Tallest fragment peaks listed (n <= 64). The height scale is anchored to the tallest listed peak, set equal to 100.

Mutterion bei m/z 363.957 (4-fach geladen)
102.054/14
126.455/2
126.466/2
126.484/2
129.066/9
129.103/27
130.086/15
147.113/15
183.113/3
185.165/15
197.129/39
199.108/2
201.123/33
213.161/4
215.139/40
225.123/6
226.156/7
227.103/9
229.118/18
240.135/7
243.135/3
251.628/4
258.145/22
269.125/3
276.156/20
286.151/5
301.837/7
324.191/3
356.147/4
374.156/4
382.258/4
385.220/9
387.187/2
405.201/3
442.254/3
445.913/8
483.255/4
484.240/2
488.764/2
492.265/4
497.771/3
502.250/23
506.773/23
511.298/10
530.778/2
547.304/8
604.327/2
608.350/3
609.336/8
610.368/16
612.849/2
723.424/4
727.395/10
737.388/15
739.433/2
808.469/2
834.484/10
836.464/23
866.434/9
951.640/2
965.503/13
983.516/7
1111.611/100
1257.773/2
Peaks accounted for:
102.054 immonium E
129.103 y1-H2O
130.086 y1-NH3
147.113 y1
185.165 internal IV-CO
199.108 internal PE-CO
201.123 a2
213.161 internal IV
226.156 internal PK
227.103 internal PE
229.118 b2
243.135 y6+++
251.628 y4++
258.145 y2-H2O
276.156 y2
286.151 internal ER
324.191 b3-H2O
356.147 internal PEE
382.258 internal RPK
385.220 internal VER
387.187 y3-H2O
405.201 y3
442.254 y7++
484.240 y4-H2O
497.771 y8-H2O++
502.250 y4
506.773 y8++
511.298 internal ERPK
547.304 y9-H2O++
604.327 y10-NH3++
612.849 y10++
727.395 y6
1111.611 y9
Candidate: VEIVERPKPEEK
Est. probability: 0.99
Mods: none
Chemical formula: C64H109N17O21
Intensity explained: 62%
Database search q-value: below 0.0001

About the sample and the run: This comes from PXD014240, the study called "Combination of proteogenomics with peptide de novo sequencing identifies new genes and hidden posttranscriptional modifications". Organism(s): Sordaria macrospora. Sample details: strain: R19027 (wild type); genotype: wild type; genome: PRJNA391581; material: mycelium; time: 7 days; medium: BMM liquid medium; method: trypsin digestion, pH 8. Proteolysis: trypsin.